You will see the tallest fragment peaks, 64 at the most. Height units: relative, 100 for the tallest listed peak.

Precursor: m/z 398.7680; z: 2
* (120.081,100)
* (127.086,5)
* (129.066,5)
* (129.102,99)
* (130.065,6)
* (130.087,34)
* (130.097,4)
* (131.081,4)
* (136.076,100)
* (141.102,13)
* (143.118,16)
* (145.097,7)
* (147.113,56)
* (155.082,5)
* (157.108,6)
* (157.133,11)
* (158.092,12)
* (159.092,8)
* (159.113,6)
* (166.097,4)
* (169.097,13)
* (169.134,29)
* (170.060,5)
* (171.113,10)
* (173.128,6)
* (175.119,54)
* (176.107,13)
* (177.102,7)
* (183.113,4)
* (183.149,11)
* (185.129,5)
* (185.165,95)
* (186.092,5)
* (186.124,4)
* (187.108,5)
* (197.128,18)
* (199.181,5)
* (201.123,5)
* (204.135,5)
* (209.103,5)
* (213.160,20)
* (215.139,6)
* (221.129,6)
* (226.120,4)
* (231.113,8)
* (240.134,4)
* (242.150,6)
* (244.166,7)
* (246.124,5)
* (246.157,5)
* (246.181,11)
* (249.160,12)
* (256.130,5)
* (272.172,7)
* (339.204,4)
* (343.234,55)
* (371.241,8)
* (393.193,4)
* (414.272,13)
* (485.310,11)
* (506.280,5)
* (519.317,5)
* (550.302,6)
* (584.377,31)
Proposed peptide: VIVAAPVK [99%]
Theoretical neutral mass: 795.5218 Da | Mass error: -0.5 ppm | Explained intensity: 42%
Annotation:
ion	m/z
y1-H2O	129.102
y1-NH3	130.087
y1	147.113
a2	185.165
b2	213.160
int(AAP)	240.134
int(VAA)	242.150
y2	246.181
int(VAAP)	339.204
y3	343.234
y4	414.272
y5	485.310
y6	584.377

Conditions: The sample: organism: polyphosphate accumulating organism enrichment (Ca. Accumulibacter, Dechloromonas); material: extracellular polymeric substances of enrichment biomass; treatment: 13C-acetate labelling; medium: mineral medium with acetate and yeast extract; setting: anaerobic-aerobic sequencing batch reactor, end of aerobic phase; extract: alkaline EPS extraction (0.1 M NaOH, 80 °C). The proteins were cleaved with trypsin. Note that the data were acquired on Q Exactive with HCD fragmentation.